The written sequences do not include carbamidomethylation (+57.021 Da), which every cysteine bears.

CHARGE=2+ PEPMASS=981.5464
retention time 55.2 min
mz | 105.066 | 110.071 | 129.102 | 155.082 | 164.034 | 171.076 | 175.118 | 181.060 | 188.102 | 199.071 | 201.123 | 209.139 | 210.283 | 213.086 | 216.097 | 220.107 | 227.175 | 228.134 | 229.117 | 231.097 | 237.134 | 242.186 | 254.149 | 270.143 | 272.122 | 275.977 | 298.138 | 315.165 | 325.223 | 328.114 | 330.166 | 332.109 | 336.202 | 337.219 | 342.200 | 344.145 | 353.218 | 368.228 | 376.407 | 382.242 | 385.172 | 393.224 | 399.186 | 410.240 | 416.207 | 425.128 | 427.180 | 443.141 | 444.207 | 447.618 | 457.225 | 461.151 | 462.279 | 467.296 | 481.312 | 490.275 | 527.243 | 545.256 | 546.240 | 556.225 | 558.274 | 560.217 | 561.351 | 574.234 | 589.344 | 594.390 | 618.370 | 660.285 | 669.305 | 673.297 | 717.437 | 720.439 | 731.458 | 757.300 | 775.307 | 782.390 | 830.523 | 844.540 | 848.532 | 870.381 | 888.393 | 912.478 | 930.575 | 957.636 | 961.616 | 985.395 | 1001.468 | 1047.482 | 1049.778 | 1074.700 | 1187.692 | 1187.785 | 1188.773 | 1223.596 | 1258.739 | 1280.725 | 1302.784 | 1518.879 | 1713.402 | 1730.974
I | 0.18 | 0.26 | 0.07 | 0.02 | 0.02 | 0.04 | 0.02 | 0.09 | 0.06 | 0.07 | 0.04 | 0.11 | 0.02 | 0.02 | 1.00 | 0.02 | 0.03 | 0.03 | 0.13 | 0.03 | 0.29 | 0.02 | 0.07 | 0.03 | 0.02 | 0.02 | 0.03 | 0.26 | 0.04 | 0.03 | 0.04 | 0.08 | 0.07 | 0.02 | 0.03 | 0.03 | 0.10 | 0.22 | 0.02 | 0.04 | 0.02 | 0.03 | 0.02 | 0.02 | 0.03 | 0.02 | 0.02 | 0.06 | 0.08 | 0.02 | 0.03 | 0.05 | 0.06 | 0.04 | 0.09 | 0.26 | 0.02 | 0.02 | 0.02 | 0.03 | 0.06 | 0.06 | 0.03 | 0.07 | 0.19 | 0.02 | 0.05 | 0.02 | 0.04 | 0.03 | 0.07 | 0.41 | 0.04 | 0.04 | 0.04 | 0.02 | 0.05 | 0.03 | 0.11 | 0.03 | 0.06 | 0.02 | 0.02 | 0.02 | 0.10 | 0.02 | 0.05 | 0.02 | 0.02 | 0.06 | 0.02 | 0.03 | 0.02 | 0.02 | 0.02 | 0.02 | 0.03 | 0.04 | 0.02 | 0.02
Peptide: SQVETDDLILKPGVVHVI 99%
Chemical formula: C88H148N22O28
Monoisotopic mass: 1961.0833 Da
Organism: Homo sapiens
Identified fragments: b2 216.10 | y7 720.44 | internal VH 237.13 | immonium H 110.07 | b3 315.17 | internal PGVVH 490.28 | y3 368.23 | internal PGVVHV 589.34 | internal VE 229.12 | y8 848.53 | internal VH-CO 209.14 | internal PGVV 353.22 | y9 961.62 | y9 2+ 481.31 | b4 444.21 | internal TDD 332.11 | internal PGV 254.15 | b2-NH3 199.07 | internal VVH 336.20 | y10 1074.70 | a2 188.10 | b8 888.39 | internal ETDD 461.15 | b9 1001.47 | internal VET 330.17 | internal KPGV 382.24 | y14 1518.88 | b7-H2O 757.30 | b7 775.31 | internal VE-CO 201.12 | y4 467.30 | y11 1187.79 | b3-NH3 298.14 | internal LI 227.18 | internal DDL 344.15 | internal QV 228.13 | internal DLI 342.20 | internal ET 231.10 | internal DDLI 457.23 | internal GVVH 393.22 | b8-H2O 870.38 | b4-NH3 427.18 | internal PG 155.08 | b5-H2O 527.24 | internal ET-H2O 213.09 | y11 2+ 594.39 | internal LK 242.19 | b5 545.26 | b6 660.29

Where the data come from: Sample from Homo sapiens. The sample: clinical group: histologically normal; time: adult; material: lung; extract: SDS-PAGE gel protein fractionation; method: gel fractionation, LTQ Orbitrap Velos; fraction: 01. Method used for fragmentation: HCD.